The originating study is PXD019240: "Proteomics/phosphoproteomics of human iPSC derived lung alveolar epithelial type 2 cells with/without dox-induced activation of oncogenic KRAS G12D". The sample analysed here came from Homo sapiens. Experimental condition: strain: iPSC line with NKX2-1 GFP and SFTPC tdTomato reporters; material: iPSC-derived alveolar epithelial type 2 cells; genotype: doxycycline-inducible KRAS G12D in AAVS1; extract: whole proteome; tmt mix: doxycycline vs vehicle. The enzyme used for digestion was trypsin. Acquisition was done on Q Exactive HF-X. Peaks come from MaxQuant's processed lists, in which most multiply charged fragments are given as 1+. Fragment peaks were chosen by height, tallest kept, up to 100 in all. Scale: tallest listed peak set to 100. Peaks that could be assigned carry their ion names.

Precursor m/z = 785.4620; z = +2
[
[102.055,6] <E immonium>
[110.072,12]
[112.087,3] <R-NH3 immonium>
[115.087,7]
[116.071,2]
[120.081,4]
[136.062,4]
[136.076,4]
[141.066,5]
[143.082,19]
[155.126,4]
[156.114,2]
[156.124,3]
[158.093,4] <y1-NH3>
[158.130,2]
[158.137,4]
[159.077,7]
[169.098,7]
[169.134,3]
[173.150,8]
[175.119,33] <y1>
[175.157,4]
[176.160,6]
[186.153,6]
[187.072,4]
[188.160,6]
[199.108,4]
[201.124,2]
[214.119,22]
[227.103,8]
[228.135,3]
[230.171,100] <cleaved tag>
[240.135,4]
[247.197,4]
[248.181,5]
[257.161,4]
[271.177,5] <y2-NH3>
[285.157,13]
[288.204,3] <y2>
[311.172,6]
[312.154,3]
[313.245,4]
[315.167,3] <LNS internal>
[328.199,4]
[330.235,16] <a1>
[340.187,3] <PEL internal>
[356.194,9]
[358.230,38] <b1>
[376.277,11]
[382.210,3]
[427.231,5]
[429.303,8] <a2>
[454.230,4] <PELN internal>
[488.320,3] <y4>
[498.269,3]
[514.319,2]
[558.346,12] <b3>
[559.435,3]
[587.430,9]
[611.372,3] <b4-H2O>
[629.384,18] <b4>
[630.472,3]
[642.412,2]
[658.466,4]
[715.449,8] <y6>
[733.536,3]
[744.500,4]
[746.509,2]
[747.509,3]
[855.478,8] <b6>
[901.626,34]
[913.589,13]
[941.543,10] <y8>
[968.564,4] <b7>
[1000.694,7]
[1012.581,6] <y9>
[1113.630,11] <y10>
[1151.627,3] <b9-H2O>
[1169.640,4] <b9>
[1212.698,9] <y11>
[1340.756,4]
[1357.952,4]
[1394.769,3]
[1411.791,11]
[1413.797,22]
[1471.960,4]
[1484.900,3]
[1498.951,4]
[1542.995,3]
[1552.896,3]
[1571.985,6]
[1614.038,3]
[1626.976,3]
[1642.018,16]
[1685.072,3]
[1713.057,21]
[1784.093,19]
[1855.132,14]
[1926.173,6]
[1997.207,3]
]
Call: (tmt)-QVTAPELNSIIR
Assignment confidence: very high
PTMs: a TMT 6/10/11-plex tag on the N-terminus
Theoretical neutral mass: 1568.9089 Da
Mass error: +0.4 ppm
Matched intensity: 40%
Backbone bonds with an ion: 10 of 11
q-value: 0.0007
Species: Homo sapiens
Measured neutral mass: 1568.909 Da